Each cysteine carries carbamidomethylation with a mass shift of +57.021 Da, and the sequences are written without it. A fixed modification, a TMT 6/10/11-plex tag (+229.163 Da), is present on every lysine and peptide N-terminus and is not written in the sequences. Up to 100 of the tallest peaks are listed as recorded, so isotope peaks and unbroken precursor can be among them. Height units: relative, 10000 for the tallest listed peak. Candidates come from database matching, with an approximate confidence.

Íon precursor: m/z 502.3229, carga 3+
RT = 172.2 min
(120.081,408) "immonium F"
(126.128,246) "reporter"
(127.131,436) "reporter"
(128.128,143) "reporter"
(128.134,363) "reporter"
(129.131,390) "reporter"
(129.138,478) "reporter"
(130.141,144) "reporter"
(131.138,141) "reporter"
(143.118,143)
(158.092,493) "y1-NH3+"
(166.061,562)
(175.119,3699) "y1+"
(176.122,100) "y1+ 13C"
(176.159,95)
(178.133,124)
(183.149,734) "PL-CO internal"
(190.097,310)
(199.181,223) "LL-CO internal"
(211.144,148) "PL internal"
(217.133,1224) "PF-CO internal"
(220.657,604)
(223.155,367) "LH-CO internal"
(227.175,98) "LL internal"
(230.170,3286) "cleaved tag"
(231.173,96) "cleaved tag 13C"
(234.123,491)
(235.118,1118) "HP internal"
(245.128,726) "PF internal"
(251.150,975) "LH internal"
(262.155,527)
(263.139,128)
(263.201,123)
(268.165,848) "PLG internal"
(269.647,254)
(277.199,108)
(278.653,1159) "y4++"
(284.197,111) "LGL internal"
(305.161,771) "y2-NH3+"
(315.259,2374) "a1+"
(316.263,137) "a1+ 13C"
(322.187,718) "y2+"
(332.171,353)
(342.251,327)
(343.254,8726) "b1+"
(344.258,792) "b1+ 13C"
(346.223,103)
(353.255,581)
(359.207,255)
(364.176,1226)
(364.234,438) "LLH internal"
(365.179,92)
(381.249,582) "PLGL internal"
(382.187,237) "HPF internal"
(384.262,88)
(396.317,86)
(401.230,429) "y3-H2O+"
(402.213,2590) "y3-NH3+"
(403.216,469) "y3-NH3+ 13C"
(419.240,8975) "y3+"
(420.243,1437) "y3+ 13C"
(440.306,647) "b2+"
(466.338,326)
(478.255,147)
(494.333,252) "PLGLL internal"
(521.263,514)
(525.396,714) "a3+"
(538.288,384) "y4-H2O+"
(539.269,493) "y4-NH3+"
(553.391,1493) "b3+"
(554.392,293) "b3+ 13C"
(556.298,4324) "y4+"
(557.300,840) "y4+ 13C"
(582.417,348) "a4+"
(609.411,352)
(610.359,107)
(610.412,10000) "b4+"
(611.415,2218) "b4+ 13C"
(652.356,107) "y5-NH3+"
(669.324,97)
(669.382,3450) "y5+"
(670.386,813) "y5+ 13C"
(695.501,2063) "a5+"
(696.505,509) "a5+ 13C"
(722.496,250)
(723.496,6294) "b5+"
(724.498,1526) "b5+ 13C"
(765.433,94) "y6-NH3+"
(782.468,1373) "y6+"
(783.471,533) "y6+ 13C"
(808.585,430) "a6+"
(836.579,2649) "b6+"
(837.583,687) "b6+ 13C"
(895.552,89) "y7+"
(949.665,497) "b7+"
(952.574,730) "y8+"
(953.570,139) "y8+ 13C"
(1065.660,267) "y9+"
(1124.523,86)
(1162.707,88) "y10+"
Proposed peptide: LPLGLLLHPFR
Chance of being right: 99%
Not ruled out: -
Mods: only the fixed ones | Chemical formula: C71[13C]4H122N17[15N]O14 | Precursor mass error: -1.6 ppm | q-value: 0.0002 | Protein match: Protein transport protein Sec24B (SEC24B, O95487) | Residues: 579-589 | Organism: Homo sapiens | Neutral mass: 1503.947 Da | Order taken from the database: none

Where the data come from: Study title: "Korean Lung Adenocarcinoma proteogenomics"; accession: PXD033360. Sample: Homo sapiens. Conditions of this sample: material: lung tissue; clinical group: never-smoker lung adenocarcinoma without EGFR or ALK alteration; extract: tryptic peptides, high-pH reversed-phase fraction, global proteome; fraction: 21. Protease used: trypsin. MS/MS on Q Exactive, fragmentation by HCD.